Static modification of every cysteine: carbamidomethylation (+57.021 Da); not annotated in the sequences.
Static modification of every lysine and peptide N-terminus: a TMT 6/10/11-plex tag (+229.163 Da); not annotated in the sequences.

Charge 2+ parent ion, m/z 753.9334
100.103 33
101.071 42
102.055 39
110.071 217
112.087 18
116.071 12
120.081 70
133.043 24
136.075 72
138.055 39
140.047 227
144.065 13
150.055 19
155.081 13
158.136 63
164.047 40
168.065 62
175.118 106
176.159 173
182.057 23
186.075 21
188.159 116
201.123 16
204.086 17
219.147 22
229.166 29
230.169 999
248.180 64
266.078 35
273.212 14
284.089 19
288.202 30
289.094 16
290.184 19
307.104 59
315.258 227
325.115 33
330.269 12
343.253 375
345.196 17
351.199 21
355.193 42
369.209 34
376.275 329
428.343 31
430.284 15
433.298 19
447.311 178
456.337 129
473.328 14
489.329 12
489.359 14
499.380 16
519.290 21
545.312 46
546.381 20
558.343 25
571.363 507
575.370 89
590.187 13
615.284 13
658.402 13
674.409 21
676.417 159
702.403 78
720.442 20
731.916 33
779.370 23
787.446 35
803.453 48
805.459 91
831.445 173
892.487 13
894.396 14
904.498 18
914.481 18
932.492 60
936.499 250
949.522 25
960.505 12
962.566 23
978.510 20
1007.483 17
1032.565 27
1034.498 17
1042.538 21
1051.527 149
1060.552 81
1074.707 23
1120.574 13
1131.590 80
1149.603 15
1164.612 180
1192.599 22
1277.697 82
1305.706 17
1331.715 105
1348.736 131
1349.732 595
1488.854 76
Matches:
  LLDMETQAK: 0.99
Elemental formula: C60[13C]8H117N13[15N]2O20S | Precursor mass error: -0.4 ppm | Share of listed intensity explained: 57% | Backbone bonds with an ion: 8 of 8 | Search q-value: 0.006 | Species: Nematostella vectensis | Specificity: one end was not made by the enzyme | Residues the ladder does not order: none
Matched peaks: immonium Q (101.071); immonium E (102.055); intact tag (230.169); a1 (315.258); b1 (343.253); y1 (376.275); a2 (428.343); y2-17 (430.284); y2 (447.311); b2 (456.337); y3-17 (558.343); b3 (571.363); y3 (575.370); y4-18 (658.402); a4 (674.409); y4 (676.417); b4 (702.403); y5-18 (787.446); a5 (803.453); y5 (805.459); b5 (831.445); a6 (904.498); b6-18 (914.481); b6 (932.492); y6 (936.499); y7-17 (1034.498); b7-18 (1042.538); y7 (1051.527); b7 (1060.552); b8 (1131.590); y8 (1164.612)

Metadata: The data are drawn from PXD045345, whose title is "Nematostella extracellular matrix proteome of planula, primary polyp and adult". Sample source (organism): Nematostella vectensis. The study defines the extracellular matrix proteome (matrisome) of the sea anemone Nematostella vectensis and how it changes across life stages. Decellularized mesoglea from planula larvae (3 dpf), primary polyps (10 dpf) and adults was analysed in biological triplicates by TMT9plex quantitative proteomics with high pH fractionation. Conditions of this sample: material: decellularized mesoglea (extracellular matrix). Proteolysis was carried out with trypsin. The instrument in this experiment was Q Exactive.